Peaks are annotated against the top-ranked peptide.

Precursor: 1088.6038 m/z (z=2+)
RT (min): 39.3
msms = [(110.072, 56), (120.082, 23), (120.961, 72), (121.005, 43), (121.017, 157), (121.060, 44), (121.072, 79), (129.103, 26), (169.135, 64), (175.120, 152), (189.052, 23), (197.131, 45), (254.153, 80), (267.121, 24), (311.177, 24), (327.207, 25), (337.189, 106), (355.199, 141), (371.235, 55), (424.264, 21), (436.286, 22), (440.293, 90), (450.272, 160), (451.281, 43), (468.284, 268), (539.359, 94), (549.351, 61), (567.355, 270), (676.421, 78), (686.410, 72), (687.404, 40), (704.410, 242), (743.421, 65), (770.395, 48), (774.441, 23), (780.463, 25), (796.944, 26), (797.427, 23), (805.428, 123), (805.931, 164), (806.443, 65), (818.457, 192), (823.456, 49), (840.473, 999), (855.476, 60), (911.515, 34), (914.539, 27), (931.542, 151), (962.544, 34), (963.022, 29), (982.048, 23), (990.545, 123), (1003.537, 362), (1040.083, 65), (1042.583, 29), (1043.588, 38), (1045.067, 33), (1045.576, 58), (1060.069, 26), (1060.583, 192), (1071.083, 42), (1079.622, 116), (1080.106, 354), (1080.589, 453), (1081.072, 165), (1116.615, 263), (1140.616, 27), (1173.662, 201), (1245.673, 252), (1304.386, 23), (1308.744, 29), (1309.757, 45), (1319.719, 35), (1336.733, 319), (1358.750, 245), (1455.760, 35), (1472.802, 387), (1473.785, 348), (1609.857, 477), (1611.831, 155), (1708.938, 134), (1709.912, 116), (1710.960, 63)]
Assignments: 840.473 = y9+, 1609.857 = y15+, 1472.802 = y14+, 1003.537 = y10+, 1080.106 = precursor-NH3++, 1473.785 = b14-NH3+, 1336.733 = b12+, 567.355 = b6+, 468.284 = b5+, 1116.615 = y11+, 1245.673 = y12+, 1358.750 = y13+, 704.410 = b7+, 1173.662 = b11+, 1060.583 = b10+, 818.457 = b8+, 805.931 = y15++ M+1, 450.272 = b5-H2O+, 175.120 = y1+, 931.542 = b9+, 355.199 = b4+, 1708.938 = y16+, 990.545 = y19++, 805.428 = y15++, 337.189 = b4-H2O+, 539.359 = a6+, 254.153 = b3+, 676.421 = a7+, 686.410 = b7-H2O+, 743.421 = y8+, 1040.083 = y20++, 169.135 = a2+, 549.351 = b6-H2O+, 110.072 = immonium H, 823.456 = y9-NH3+, 197.131 = b2+, 1309.757 = a12+ M+1, 1043.588 = b10-H2O+ M+1, 1319.719 = b12-NH3+, 1455.760 = y14-NH3+, 911.515 = y17++, 1042.583 = b10-H2O+, 1308.744 = a12+, 327.207 = a4+
Call: PVGTLVHNLELYPGGGGQLVR
Probability: 99%
Mods: none; Calculated mass: 2175.1800 Da; Error: +6.0 ppm; Intensity explained: 76%; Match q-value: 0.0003; From protein: Large ribosomal subunit protein uL2 (rplB, A0A1M6G831); Measured neutral mass: 2175.193 Da; Peptide ends: one end was not made by the enzyme; Stretches of unproven order: G14-V20

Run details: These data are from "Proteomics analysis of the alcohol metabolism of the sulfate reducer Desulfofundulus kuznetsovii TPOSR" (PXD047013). Taxon: Desulfofundulus sp. TPOSR. Protease: trypsin. MS2 spectra: HCD, acquired on Orbitrap Exploris 480.